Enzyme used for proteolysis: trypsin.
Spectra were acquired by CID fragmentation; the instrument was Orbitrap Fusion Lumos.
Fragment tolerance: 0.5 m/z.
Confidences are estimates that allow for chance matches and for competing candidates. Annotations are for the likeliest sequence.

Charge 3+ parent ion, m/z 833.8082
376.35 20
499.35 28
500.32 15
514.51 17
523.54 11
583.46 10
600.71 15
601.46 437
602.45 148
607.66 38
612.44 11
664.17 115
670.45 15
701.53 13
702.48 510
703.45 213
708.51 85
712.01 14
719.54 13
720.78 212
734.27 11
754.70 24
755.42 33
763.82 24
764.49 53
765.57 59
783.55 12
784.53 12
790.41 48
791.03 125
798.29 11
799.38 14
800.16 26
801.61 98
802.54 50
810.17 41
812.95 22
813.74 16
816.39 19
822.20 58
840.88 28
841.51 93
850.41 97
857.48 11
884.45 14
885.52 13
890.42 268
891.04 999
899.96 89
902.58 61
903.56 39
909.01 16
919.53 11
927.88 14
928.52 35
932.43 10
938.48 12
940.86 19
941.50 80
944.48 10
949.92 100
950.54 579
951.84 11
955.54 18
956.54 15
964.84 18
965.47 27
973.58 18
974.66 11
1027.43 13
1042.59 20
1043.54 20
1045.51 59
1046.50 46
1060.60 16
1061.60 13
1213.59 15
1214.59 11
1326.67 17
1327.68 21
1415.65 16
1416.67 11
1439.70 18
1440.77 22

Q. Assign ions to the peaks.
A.
376.35 → y1
601.46 → y3
702.48 → y4
801.61 → y5
902.58 → y6
822.20 → y14++
1045.51 → b8
664.17 → b11++
720.78 → b12++
850.41 → b15++
899.96 → b16++
949.92 → b17++
1042.59 → y8-H2O
790.41 → b14-H2O++
890.42 → b16-H2O++
941.50 → b17-H2O++ or b17-NH3++
602.45 → y3 M+1
703.45 → y4 M+1
802.54 → y5 M+1
903.56 → y6 M+1
1046.50 → b8 M+1

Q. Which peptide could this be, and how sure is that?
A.
- [+229.1629]-LNSPTDSTPALLSATVTPQK[+229.1629] (prob. 99%)

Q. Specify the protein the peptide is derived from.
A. Regulator of cell cycle RGCC (RGCC, Q9H4X1), residues 95 to 114.

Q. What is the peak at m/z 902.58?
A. The signal at m/z 902.58 is annotated y6: the last 6 residues (TVTPQK), charge 1+.